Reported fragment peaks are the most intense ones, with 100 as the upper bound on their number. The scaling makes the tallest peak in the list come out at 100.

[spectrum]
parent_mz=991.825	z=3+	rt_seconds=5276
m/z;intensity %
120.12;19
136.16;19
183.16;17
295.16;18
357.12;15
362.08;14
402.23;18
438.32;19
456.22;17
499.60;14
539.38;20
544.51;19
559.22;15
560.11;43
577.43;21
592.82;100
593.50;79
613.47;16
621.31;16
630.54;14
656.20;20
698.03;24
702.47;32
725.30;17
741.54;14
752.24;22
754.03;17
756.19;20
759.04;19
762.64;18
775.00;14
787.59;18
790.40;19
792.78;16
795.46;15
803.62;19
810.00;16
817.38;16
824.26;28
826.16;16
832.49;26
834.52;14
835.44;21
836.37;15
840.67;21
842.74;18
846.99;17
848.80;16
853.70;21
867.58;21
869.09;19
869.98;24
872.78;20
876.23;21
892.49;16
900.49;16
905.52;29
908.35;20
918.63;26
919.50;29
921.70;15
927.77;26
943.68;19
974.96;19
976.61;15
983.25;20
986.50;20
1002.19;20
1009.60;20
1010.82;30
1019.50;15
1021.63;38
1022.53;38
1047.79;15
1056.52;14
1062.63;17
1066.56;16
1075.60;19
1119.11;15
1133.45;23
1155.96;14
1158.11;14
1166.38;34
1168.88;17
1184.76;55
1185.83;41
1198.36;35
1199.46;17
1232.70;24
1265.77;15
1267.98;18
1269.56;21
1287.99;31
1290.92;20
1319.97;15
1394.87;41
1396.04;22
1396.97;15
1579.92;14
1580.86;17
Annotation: {"y3 +INR": 402.23, "y4 +P": 499.60, "y9(2+)": 544.51, "y10 +P": 1184.76, "y10(2+)": 592.82, "b7": 835.44, "b9 +AD": 1021.63, "b10(2+) +P": 560.11, "b12(2+) or y12(2+)": 698.03, "b15(2+) or y15(2+)": 790.40, "y12 or b12": 1394.87, "y15 or b15": 1579.92, "imm(F)": 120.12, "imm(Y)": 136.16, "b7 iso1": 836.37, "y10 iso1": 1185.83}
Possible peptides:
- RMDGEFVADPLYGGAPLPPYDNVPINR [0.90]
Molecular formula: C134H201N35O40S; Calculated monoisotopic mass: 2972.4491 Da; Explained intensity: 23%; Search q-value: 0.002; From protein: Transporter, major facilitator family protein (TGME49_226020, A0A125YKC2); Precursor neutral mass: 2972.453 Da; Order taken from the database: R1-V7, A8-D9, L11-L17, P19-V23, I25-R27

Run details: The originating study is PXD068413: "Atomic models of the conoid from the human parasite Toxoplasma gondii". This sample is of Toxoplasma gondii origin. Digestion enzyme: trypsin. Acquisition was done on Orbitrap Eclipse. Fragment masses are of low resolution, good to about 0.5 m/z.